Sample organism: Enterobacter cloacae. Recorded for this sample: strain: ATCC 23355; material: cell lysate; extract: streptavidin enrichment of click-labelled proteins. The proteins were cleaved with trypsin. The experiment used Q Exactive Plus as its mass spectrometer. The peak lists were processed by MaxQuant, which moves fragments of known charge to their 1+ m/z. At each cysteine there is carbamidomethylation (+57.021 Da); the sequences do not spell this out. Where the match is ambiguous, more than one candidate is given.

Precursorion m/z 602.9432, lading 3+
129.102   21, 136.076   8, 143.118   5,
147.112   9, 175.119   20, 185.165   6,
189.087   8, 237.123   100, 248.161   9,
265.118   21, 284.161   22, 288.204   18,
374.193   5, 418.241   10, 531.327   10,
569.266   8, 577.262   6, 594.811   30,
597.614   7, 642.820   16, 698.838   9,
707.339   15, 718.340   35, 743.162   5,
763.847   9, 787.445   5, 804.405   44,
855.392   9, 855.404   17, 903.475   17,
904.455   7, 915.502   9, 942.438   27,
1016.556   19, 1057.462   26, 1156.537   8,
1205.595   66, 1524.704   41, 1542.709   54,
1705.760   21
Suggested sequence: TYEEKVDSHN(+0.98)GEELR
Assignment confidence: medium
Annotated peaks: {"a(2)": 237.123, "y(13)": 1542.709, "y(13)-H2O": 1524.704, "y(6)": 718.340, "y(8)": 942.438, "y(9)": 1057.462, "b(2)": 265.118, "y(14)": 1705.760, "y(1)": 175.119, "y(2)": 288.204, "y(11)^2": 642.820, "y(12)^2": 707.339, "y(7)": 855.392, "y(12)-NH3^2": 698.838, "y(14)^3": 569.266, "y(10)": 1156.537, "imm Y": 136.076}